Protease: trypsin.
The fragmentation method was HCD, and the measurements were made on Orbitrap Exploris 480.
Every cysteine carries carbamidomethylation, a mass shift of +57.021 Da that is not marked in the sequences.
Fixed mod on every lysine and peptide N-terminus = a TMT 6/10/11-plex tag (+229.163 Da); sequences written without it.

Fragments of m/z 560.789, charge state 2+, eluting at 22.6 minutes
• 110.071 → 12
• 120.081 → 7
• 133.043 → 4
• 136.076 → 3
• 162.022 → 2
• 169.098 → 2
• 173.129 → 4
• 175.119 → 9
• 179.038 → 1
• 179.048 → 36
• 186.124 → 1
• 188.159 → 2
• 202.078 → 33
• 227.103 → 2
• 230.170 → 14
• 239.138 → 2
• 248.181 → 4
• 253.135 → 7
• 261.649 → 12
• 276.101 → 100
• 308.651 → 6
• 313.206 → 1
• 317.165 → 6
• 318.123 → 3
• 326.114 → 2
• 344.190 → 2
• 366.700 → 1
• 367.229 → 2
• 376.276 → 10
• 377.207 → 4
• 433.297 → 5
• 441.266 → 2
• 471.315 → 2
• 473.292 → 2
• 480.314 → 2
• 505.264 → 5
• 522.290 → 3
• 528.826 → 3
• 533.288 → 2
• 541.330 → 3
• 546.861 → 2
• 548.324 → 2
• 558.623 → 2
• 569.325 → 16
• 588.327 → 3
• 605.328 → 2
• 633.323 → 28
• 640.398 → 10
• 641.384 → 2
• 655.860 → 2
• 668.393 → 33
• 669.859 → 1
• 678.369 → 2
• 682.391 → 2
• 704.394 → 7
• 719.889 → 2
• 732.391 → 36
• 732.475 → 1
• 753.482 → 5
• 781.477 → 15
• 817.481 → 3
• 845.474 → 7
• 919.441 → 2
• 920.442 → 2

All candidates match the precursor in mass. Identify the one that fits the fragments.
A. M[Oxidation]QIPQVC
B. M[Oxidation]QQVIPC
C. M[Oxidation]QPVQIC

Choice B, M[Oxidation]QQVIPC. Count of matched b and y ions: 3 for A, 7 for B and 3 for C.

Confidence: near certain, 99%
Fragment assignments: 133.043 imm C(cam), 179.048 y1, 230.170 tag ion, 276.101 y2, 377.207 b1, 441.266 b2-CH4SO, 505.264 b2, 569.325 b3-CH4SO, 605.328 a3, 633.323 b3, 668.393 b4-CH4SO, 704.394 a4, 732.391 b4, 781.477 b5-CH4SO, 817.481 a5, 845.474 b5